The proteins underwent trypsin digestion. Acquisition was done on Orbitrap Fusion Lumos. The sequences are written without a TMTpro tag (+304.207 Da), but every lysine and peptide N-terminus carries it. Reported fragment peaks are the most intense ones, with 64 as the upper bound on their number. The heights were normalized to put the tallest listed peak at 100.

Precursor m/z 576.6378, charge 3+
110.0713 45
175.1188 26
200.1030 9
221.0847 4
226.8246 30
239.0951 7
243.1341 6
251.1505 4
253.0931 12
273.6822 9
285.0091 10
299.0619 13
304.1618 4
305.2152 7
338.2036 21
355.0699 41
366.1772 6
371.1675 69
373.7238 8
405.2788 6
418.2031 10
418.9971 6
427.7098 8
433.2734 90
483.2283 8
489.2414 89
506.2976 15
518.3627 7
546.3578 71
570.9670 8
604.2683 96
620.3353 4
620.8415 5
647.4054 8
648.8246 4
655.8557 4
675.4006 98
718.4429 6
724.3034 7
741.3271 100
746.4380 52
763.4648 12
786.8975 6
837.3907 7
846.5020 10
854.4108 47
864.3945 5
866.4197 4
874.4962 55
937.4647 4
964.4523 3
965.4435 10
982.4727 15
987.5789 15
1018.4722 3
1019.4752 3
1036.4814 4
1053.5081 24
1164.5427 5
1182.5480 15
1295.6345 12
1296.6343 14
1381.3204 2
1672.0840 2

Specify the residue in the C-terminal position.
Arginine, symbol R.

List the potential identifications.
QLEAQLHDANER
Assignment confidence: confident

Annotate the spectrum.
y6 at 741.3271, b3 at 675.4006, y5 at 604.2683, b1 at 433.2734, y4 at 489.2414, b2 at 546.3578, y6^2 at 371.1675, b5 at 874.4962, b4 at 746.4380, y7 at 854.4108, H immonium at 110.0713, y1 at 175.1188, y9 at 1053.5081, y8 at 982.4727, b6 at 987.5789, y10 at 1182.5480, y11 isotope at 1296.6343, y11 at 1295.6345, internal HD at 253.0931, y8-17 at 965.4435, y3 at 418.2031, a5 at 846.5020, internal AQ at 200.1030, y8-17^2 at 483.2283, a3 at 647.4054, precursor-17^3 at 570.9670, y7^2 at 427.7098, y6-17 at 724.3034, tag ion at 305.2152, a2 at 518.3627, y7-17 at 837.3907, internal LE at 243.1341, a4 at 718.4429, internal LHD at 366.1772, a1 at 405.2788, b8^2 isotope at 620.8415, y10-18 at 1164.5427, y2 at 304.1618, b8^2 at 620.3353, y9-17 at 1036.4814, internal LH at 251.1505, b9^2 at 655.8557, y8-18 at 964.4523